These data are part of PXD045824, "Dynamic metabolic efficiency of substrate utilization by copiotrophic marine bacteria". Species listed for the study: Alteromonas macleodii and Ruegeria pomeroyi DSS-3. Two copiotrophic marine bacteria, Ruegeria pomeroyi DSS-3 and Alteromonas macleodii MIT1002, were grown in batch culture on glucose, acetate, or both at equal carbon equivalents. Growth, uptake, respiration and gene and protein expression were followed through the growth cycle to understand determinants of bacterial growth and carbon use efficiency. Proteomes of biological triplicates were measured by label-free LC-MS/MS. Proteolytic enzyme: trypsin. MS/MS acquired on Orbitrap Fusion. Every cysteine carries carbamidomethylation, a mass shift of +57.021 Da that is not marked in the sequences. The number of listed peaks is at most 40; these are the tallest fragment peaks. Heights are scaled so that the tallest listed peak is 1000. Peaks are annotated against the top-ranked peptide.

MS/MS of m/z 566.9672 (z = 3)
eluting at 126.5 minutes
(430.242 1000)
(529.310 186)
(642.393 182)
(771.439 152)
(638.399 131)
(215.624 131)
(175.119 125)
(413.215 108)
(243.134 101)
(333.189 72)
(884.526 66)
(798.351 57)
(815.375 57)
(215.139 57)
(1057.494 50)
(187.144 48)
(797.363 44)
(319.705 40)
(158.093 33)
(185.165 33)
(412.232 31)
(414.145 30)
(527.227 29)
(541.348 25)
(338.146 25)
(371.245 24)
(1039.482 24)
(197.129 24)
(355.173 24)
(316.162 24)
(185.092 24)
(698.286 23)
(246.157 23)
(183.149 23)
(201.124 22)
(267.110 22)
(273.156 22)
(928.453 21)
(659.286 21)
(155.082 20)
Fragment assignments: y1 = 175.119 | y2 = 246.157 | y3 = 333.189 | y4 = 430.242 | y4++ = 215.624 | y5 = 529.310 | y6 = 642.393 | y7 = 771.439 | y8 = 884.526 | b7 = 659.286 | b9 = 815.375 | b10 = 928.453 | b11 = 1057.494 | y1-NH3 = 158.093 | y3-NH3 = 316.162 | y4-H2O = 412.232 | y4-NH3 = 413.215 | b5-NH3 = 414.145 | b6-NH3 = 527.227 | b9-H2O = 797.363 | b9-NH3 = 798.351 | b11-H2O = 1039.482 | internal PS = 185.092 | internal VP = 197.129 | internal LE-CO = 215.139 | internal LE = 243.134
Sequences that fit:
  AGNGMLDGVLELVPSAR (99%)
Elemental formula: C72H123N21O24S | Calculated mass: 1697.8771 Da | Bond coverage: 9 of 16 | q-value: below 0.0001 | Protein match: Uracil phosphoribosyltransferase (upp, Q5LPC2) | Residues: 81-97 | Precursor neutral mass: 1697.880 Da | Order taken from the database: A1-D7, G8-V9